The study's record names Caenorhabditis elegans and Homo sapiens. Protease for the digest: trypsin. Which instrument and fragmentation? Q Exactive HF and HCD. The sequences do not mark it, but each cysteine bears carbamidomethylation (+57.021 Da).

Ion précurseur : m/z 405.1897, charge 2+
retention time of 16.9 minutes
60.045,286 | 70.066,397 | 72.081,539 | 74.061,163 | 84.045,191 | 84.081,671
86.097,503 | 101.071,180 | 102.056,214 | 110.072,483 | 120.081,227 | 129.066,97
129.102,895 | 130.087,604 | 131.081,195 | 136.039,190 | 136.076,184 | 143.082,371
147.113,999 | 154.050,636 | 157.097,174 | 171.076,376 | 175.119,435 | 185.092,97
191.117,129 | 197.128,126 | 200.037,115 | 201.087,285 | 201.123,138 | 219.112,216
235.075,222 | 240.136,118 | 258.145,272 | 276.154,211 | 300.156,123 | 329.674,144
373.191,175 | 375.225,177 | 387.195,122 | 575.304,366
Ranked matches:
* SM[Oxidation]AEVEK, probability 0.98
Modifications: oxidation on M2 | Theoretical neutral mass: 808.3637 Da | Taxon: Caenorhabditis elegans
Ion assignments: 147.113 -> y1, 129.102 -> y1-H2O, 84.081 -> immonium K-NH3, 130.087 -> y1-NH3, 72.081 -> immonium V, 171.076 -> b2-CH4SO, 575.304 -> y5, 60.045 -> a1, 258.145 -> y2-H2O, 235.075 -> b2, 102.056 -> immonium E, 276.154 -> y2, 84.045 -> immonium E-H2O, 375.225 -> y3, 373.191 -> p-CH4SO^2+, 300.156 -> int. AEV